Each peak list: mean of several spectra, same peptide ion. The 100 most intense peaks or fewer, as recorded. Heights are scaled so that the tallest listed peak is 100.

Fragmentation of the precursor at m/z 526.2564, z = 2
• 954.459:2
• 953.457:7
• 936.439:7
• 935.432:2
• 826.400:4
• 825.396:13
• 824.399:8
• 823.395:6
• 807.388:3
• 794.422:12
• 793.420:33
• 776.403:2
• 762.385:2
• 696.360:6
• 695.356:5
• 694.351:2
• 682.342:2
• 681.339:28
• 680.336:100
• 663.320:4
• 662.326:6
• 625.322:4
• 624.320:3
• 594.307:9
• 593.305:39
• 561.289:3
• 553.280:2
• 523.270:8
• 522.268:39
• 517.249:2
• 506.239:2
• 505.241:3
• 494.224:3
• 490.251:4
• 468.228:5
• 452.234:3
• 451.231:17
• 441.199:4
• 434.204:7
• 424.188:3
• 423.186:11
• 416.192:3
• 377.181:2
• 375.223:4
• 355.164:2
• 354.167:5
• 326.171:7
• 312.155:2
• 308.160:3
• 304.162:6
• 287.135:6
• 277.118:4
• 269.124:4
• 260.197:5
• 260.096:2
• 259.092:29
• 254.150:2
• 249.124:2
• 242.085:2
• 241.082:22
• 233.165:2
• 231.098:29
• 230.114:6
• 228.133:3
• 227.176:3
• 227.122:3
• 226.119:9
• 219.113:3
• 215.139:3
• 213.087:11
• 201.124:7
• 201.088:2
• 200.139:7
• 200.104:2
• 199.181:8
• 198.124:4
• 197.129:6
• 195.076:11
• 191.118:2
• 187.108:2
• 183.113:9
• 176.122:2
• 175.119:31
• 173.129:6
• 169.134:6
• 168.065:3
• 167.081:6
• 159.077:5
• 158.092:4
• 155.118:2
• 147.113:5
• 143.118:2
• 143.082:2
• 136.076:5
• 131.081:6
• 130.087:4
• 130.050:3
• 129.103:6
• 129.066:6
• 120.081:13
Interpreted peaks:
mz,ion
175.119,y1
304.162,y2
451.231,y3
522.268,y4
593.305,y5
680.336,y6
793.420,y7
259.092,b2
158.092,y1-NH3
287.135,y2-NH3
434.204,y3-NH3
505.241,y4-NH3
662.326,y6-H2O
241.082,b2-H2O
354.167,b3-H2O
441.199,b4-H2O
231.098,a2
517.249,precursor-H2O++
131.081,int. SA-CO
143.082,int. AA
159.077,int. SA
173.129,int. IS-CO
183.113,int. IS-H2O
191.118,int. AF-CO
201.124,int. IS
219.113,int. AF
230.114,int. SAA
249.124,int. FE-CO
277.118,int. FE
377.181,int. SAAF
120.081,imm F
176.122,y1 M+1
242.085,b2-H2O M+1
260.096,b2 M+1
355.164,b3-H2O M+1
452.234,y3 M+1
506.239,y4-NH3 M+1
523.270,y4 M+1
594.307,y5 M+1
663.320,y6-H2O M+1
681.339,y6 M+1
682.342,y6 M+2
794.422,y7 M+1
Candidates:
* EEISAAFER (confidence 99%)
Monoisotopic mass: 1050.4982 Da
Explained intensity: 67%

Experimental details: This sample is of Escherichia coli origin. The fragments were produced by HCD.